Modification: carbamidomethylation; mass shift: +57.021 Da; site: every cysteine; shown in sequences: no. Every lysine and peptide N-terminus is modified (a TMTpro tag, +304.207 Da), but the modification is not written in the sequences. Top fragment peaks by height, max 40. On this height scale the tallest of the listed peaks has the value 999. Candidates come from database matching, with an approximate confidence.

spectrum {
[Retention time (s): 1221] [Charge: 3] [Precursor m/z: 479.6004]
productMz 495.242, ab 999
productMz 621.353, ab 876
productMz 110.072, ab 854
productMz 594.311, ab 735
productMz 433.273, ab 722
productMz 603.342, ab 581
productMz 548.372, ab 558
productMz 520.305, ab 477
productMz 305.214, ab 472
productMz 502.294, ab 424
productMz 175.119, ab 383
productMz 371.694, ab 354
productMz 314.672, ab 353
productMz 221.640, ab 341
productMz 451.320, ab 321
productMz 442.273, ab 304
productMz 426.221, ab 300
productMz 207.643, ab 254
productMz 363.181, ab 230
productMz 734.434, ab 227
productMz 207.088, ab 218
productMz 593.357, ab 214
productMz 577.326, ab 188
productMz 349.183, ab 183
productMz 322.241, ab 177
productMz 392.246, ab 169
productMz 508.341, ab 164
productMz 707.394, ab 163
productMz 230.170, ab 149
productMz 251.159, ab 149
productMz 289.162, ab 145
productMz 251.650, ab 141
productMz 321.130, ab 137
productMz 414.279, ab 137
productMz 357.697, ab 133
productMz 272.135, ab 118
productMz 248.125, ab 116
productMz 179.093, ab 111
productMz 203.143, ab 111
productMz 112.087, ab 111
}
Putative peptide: HADNM[Oxidation]PK (0.98)
Elemental formula: C49[13C]14H103N13[15N]4O18S; Precursor mass error: +3.8 ppm; Cleavages seen: 5 of 6; Source protein: Nck-associated protein 1 (NCKAP1, Q9Y2A7); Taxon: Homo sapiens; Order not shown by the fragments: A2-D3
Matched peaks: 110.072 is imm H | 548.372 is y2 | 305.214 is tag ion | 371.694 is b4++ | 314.672 is b3++ | 221.640 is b1++ | 451.320 is y1 | 442.273 is b1 | 363.181 is b4-NH3++ | 414.279 is a1

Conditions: Sample origin: Homo sapiens. The enzyme used for digestion was trypsin. Mass spectrometer: Q Exactive. Fragmentation method: HCD.